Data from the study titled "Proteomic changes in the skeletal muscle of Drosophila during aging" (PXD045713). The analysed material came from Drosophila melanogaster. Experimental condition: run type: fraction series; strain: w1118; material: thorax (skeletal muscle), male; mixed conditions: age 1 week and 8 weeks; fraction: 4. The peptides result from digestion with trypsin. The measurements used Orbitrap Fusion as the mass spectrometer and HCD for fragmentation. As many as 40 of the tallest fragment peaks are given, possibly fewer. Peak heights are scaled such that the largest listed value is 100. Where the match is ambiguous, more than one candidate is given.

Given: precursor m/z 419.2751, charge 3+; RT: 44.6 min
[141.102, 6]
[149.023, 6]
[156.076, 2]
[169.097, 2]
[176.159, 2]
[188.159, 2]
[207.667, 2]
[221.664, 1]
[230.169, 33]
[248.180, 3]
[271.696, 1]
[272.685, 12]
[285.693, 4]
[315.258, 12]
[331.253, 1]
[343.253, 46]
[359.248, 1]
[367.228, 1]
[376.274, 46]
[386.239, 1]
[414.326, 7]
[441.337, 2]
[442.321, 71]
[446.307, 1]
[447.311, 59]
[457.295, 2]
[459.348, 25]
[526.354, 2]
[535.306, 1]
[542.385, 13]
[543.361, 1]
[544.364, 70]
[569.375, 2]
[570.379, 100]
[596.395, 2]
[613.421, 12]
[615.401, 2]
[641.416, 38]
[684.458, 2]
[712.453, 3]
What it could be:
1. [+229.1629]-LVQAAPAK[+229.1629] [0.99]
Formula: C52[13C]8H104N12[15N]2O14 | Mass error: -2.5 ppm | Intensity explained: 89% | Backbone bonds with an ion: 7 of 7 | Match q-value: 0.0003 | Species: Drosophila melanogaster | Stretches of unproven order: none
Peak labels: 141.102 [internal AP-CO] | 169.097 [internal AP] | 230.169 [intact tag] | 272.685 [y3++] | 315.258 [a1] | 343.253 [b1] | 359.248 [y1-NH3] | 376.274 [y1] | 414.326 [a2] | 442.321 [b2] | 447.311 [y2] | 526.354 [y3-H2O] | 542.385 [a3] | 544.364 [y3] | 570.379 [b3] | 613.421 [a4] | 615.401 [y4] | 641.416 [b4] | 684.458 [a5] | 712.453 [b5]